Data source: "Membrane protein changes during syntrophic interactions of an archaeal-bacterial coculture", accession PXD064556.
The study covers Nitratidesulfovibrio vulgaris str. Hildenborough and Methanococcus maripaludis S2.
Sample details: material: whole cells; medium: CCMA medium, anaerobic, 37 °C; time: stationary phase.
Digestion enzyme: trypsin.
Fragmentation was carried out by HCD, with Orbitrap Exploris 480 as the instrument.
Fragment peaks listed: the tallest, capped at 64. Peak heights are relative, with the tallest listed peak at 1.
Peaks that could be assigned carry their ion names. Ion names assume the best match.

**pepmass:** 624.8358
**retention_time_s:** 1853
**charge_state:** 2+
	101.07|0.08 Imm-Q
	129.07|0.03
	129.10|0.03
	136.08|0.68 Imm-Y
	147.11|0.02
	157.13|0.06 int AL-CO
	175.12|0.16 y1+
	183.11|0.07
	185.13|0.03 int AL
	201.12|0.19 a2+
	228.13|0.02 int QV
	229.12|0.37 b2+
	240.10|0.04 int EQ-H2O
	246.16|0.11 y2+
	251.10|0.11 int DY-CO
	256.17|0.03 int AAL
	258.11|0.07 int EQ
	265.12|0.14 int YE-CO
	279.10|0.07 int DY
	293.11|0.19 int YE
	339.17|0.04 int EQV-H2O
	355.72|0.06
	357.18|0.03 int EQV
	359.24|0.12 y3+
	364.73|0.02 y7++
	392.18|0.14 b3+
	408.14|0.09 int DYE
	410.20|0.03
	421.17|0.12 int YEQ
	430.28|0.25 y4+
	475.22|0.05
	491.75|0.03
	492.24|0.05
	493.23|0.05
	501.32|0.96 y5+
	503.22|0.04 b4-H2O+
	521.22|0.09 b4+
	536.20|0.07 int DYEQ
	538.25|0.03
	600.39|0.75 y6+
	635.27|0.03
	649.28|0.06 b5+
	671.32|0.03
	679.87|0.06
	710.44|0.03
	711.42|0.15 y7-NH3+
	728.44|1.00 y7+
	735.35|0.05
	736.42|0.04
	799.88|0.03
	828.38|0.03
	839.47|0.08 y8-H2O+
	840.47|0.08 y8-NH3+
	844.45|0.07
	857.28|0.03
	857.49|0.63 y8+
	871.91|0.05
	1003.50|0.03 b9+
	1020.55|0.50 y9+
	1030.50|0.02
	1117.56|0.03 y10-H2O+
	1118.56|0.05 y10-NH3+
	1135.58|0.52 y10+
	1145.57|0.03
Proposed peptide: IDYEQVAALAR
ID confidence: 99%
Modified residues: none
Calculated monoisotopic mass: 1247.6510 Da
Species: Nitratidesulfovibrio vulgaris
Precursor neutral mass: 1247.657 Da
Residues whose order the peaks leave open: none